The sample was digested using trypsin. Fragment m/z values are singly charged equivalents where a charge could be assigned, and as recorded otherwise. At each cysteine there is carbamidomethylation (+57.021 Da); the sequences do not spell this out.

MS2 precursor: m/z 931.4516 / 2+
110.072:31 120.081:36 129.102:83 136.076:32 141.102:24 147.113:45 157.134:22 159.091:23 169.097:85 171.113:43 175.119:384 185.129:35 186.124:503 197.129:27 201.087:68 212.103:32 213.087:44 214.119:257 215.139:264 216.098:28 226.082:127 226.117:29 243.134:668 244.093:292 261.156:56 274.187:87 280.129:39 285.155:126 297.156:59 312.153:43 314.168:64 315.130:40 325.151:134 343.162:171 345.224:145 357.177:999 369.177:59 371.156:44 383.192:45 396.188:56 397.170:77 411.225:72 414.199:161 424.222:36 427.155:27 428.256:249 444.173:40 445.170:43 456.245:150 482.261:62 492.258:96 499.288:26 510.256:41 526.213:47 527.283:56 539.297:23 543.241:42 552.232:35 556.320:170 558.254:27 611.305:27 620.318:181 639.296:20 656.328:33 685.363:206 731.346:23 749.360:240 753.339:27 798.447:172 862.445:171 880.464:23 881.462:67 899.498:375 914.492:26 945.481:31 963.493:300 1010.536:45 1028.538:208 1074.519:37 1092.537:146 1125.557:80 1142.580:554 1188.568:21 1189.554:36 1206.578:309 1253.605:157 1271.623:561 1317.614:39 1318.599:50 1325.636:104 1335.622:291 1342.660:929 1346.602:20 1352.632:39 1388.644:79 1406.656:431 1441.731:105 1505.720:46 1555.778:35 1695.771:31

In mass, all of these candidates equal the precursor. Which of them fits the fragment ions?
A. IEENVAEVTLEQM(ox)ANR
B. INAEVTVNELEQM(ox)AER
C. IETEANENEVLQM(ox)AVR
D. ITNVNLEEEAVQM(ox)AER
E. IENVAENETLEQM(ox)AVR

E, sequence IENVAENETLEQM(ox)AVR. Matched b and y ions: 4 for A, 3 for B, 6 for C, 4 for D and 18 for E.

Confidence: almost certain, 99%
Annotation: int(VA) at 171.113, y1 at 175.119, int(NV-CO) at 186.124, int(AE) at 201.087, int(NV) at 214.119, a2 at 215.139, int(EN-CO) at 216.098, int(EN-H2O) at 226.082, b2 at 243.134, int(EN) at 244.093, y2 at 274.187, int(NVA) at 285.155, int(AEN) at 315.130, int(ENV-H2O) at 325.151, int(ENV) at 343.162, y3 at 345.224, b3 at 357.177, int(ENVA) at 414.199, int(AENE) at 444.173, b4 at 456.245, y4 at 492.258, a5 at 499.288, b5-NH3 at 510.256, b5 at 527.283, y5-CH4SO at 556.320, y5 at 620.318, b6-NH3 at 639.296, b6 at 656.328, y6-CH4SO at 685.363, y6-H2O at 731.346, y6 at 749.360, b7-NH3 at 753.339, y7-CH4SO at 798.447, y7 at 862.445, y8-CH4SO at 899.498, y8-H2O at 945.481, y8 at 963.493, y9-CH4SO at 1028.538, y9-H2O at 1074.519, y9 at 1092.537, y10-CH4SO at 1142.580, y10-H2O at 1188.568, y10-NH3 at 1189.554, y10 at 1206.578, y11-CH4SO at 1271.623, y11-H2O at 1317.614, y11-NH3 at 1318.599, y11 at 1335.622, y12-CH4SO at 1342.660, b12-H2O at 1352.632, y12-H2O at 1388.644, y12 at 1406.656, y13-CH4SO at 1441.731, y13 at 1505.720, y14-CH4SO at 1555.778